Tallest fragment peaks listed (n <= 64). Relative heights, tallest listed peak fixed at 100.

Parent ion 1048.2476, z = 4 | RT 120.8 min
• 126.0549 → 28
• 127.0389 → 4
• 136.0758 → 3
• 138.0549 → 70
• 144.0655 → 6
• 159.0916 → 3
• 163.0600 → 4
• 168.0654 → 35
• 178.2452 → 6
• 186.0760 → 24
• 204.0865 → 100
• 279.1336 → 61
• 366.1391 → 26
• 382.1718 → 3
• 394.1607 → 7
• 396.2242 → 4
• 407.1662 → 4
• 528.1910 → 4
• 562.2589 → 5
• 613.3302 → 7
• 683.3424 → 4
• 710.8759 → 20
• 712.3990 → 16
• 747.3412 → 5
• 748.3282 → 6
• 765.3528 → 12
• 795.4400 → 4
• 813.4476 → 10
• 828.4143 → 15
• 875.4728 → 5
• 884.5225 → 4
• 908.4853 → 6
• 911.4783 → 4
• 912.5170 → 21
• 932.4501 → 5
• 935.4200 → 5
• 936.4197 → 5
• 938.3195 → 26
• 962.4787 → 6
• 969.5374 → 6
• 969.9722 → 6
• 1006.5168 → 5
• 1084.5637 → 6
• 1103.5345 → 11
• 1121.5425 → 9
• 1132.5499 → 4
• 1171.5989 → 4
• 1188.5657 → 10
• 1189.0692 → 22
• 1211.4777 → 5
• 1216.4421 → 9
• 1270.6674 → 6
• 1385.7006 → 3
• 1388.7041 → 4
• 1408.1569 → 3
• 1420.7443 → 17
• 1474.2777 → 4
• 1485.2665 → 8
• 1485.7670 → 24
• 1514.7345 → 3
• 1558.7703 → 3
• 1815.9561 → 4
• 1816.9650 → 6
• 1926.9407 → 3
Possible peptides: none found
Observed mass: 4188.961 Da

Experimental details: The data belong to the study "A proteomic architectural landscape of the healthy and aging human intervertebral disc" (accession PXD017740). Biological source: Homo sapiens. Recorded for this sample: material: intervertebral disc; extract: 4M guanidine hydrochloride extract, tryptic peptides; fraction: high pH reversed-phase fraction 2. Proteins were subjected to digestion with trypsin. Tandem mass spectra were obtained on Orbitrap Fusion Lumos by means of HCD fragmentation.